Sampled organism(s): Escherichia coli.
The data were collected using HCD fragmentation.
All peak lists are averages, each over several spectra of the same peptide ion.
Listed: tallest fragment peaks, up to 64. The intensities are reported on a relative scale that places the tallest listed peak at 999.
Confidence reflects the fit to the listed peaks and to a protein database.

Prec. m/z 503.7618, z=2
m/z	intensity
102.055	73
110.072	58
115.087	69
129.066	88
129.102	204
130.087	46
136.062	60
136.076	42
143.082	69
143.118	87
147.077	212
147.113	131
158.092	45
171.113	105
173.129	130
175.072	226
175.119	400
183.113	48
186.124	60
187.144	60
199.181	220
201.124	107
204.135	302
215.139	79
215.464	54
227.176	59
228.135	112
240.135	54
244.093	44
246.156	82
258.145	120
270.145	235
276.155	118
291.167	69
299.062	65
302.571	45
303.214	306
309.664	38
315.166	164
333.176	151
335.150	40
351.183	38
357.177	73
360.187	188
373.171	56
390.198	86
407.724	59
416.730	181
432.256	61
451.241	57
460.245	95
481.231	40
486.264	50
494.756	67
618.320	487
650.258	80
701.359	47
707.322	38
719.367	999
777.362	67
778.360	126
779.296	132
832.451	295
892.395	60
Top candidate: SSLTDAEKR
How sure: 99%
Formula: C40H71N13O17 | Intensity explained: 59% | Backbone bonds with an ion: 7 of 8 | Protein match: L-threonine dehydratase catabolic TdcB (tdcB, P0AGF6) | Position in protein: 67-75 | Species: Escherichia coli
Peak labels:
* 102.055 = immonium E
* 147.077 = a(2)
* 158.092 = y(1)-NH3
* 173.129 = int(SL-CO)
* 175.072 = b(2)
* 175.119 = y(1)
* 183.113 = int(SL-H2O)
* 187.144 = int(LT-CO)
* 201.124 = int(SL)
* 215.139 = int(LT)
* 240.135 = int(EK-H2O)
* 258.145 = int(EK)
* 270.145 = b(3)-H2O
* 303.214 = y(2)
* 309.664 = y(5)²⁺
* 351.183 = y(6)-H2O²⁺
* 360.187 = y(6)²⁺
* 407.724 = y(7)-H2O²⁺
* 416.730 = y(7)²⁺
* 432.256 = y(3)
* 451.241 = y(8)-H2O²⁺
* 460.245 = y(8)²⁺
* 486.264 = y(4)-NH3
* 494.756 = p-H2O²⁺
* 618.320 = y(5)
* 701.359 = y(6)-H2O
* 719.367 = y(6)
* 832.451 = y(7)